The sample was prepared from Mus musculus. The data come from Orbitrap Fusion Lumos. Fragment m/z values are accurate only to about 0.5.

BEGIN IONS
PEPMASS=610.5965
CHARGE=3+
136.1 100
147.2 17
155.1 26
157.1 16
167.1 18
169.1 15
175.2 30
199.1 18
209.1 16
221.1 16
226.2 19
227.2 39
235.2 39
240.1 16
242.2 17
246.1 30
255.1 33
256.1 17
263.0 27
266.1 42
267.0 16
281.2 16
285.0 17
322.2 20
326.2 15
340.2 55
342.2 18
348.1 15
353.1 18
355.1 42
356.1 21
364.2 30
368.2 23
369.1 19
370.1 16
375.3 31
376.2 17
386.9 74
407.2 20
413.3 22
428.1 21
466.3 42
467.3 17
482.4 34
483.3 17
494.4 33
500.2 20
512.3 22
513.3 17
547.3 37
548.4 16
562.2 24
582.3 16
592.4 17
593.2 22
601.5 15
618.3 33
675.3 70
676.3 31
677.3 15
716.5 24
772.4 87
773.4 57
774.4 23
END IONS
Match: S(+79.97)PVFSFSPEPGAGDEAR [0.80] / SPVFSFS(+79.97)PEPGAGDEAR [0.15]
The doubt is over which residue is modified.
Protein match: Serine/threonine-protein kinase BRSK1 (Brsk1, Q5RJI5); Protein's organism: Mus musculus; Observed mass: 1828.768 Da
Peak identities under the best match:
m/z 167.1: b2-H3PO4
m/z 175.2: y1
m/z 246.1: y2
m/z 266.1: b3-H3PO4
m/z 364.2: b3
m/z 375.3: y3
m/z 386.9: y8²⁺
m/z 413.3: b4-H3PO4
m/z 547.3: y5
m/z 548.4: y5 isotope
m/z 618.3: y6
m/z 675.3: y7
m/z 676.3: y7 isotope
m/z 772.4: y8
m/z 773.4: y8 isotope